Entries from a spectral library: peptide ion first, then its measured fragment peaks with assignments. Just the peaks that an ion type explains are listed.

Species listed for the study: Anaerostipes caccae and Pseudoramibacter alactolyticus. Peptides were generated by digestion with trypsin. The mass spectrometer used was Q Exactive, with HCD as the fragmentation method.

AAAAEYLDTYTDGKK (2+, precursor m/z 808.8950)
(1474.69, 16) [y13]
(1403.67, 33) [y12]
(1332.63, 73) [y11]
(1314.62, 10) [y11-H2O]
(1203.59, 100) [y10]
(1185.58, 7) [y10-H2O]
(1040.53, 88) [y9]
(1022.51, 6) [y9-H2O]
(927.44, 82) [y8]
(909.43, 6) [y8-H2O]
(812.41, 44) [y7]
(737.86, 13) [y13++]
(711.37, 27) [y6]
(702.34, 10) [y12++]
(666.82, 7) [y11++]
(657.82, 6) [y11-H2O++]
(602.30, 9) [y10++]
(577.26, 7) [b6]
(549.27, 4) [a6]
(548.31, 21) [y5]
(493.23, 4) [int(YLDT)]
(447.26, 15) [y4]
(435.19, 7) [int(AAEY)]
(414.20, 20) [b5]
(396.19, 5) [b5-H2O]
(386.20, 7) [a5]
(364.15, 11) [int(AEY)]
(343.16, 25) [int(AAAE)]
(332.23, 25) [y3]
(285.16, 31) [b4]
(275.21, 4) [y2]
(272.12, 23) [int(AAE)]
(265.12, 8) [int(TY)]
(257.16, 17) [a4]
(214.12, 85) [b3]
(201.09, 15) [int(AE)]
(186.12, 7) [a3]
(147.11, 4) [y1]
(143.08, 58) [b2]
(136.08, 12) [imm. Y]
(129.10, 12) [y1-H2O]
(115.09, 20) [a2]
Estimated confidence: very high

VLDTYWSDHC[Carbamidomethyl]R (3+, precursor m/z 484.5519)
(1023.41, 18) [y7]
(860.34, 73) [y6]
(676.78, 10) [y10++]
(674.27, 71) [y5]
(620.24, 15) [y9++]
(611.24, 7) [y9-H2O++]
(587.23, 13) [y4]
(512.21, 16) [y7++]
(472.21, 37) [y3]
(430.68, 18) [y6++]
(422.16, 12) [y6-NH3++]
(335.15, 11) [y2]
(330.17, 7) [int(LDT)]
(312.16, 10) [int(LDT-H2O)]
(213.16, 15) [b2]
(185.16, 72) [a2]
(175.12, 15) [y1]
(159.09, 31) [imm. W]
(136.08, 100) [imm. Y]
(110.07, 20) [imm. H]
Estimated confidence: high
Other candidates: VIDTYWSDHC[Carbamidomethyl]R [very low]

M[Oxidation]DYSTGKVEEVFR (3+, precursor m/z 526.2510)
(963.53, 27) [y8]
(906.51, 19) [y7]
(778.41, 89) [y6]
(715.35, 20) [y12++]
(679.34, 100) [y5]
(657.84, 22) [y11++]
(576.31, 70) [y10++]
(567.31, 12) [y10-H2O++]
(550.30, 52) [y4]
(532.79, 21) [y9++]
(505.26, 16) [precursor-CH4SO+++ isotope]
(504.92, 16) [precursor-CH4SO+++]
(482.27, 13) [y8++]
(453.76, 15) [y7++]
(426.13, 19) [b3]
(421.26, 20) [y3]
(362.14, 14) [b3-CH4SO]
(322.19, 16) [y2]
(263.07, 22) [b2]
(251.10, 22) [int(YS)]
(223.11, 15) [int(YS-CO)]
(199.07, 17) [b2-CH4SO]
(186.12, 27) [int(GK)]
(175.12, 59) [y1]
(136.08, 95) [imm. Y]
(120.08, 33) [imm. F]
Estimated confidence: very high

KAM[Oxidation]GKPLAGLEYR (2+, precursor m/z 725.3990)
(1321.68, 2) [y12]
(1257.68, 3) [b12-H2O]
(1186.66, 5) [y11-CH4SO]
(1112.60, 2) [b11]
(1103.62, 15) [y10]
(1048.61, 3) [b11-CH4SO]
(1046.59, 3) [y9]
(918.50, 100) [y8]
(901.48, 3) [y8-NH3]
(821.45, 3) [y7]
(716.89, 5) [precursor-NH3++]
(716.39, 4) [precursor-H2O++]
(708.37, 8) [y6]
(693.40, 50) [precursor-CH4SO++]
(691.35, 2) [y6-NH3]
(661.35, 8) [y12++]
(637.33, 5) [y5]
(629.35, 4) [b6]
(625.84, 4) [y11++]
(532.29, 14) [b5]
(468.29, 26) [b5-CH4SO]
(467.23, 2) [y3]
(404.20, 2) [b4]
(347.18, 6) [b3]
(340.20, 4) [b4-CH4SO]
(338.18, 19) [y2]
(333.16, 5) [int(M[Oxidation]GK)]
(321.16, 3) [y2-NH3]
(283.18, 6) [b3-CH4SO]
(276.10, 2) [int(AM[Oxidation]G)]
(219.08, 3) [int(AM[Oxidation])]
(211.14, 2) [int(PL)]
(205.06, 3) [int(M[Oxidation]G)]
(200.14, 4) [b2]
(186.12, 10) [int(GK)]
(175.12, 9) [y1]
(101.11, 3) [a1]
Estimated confidence: very high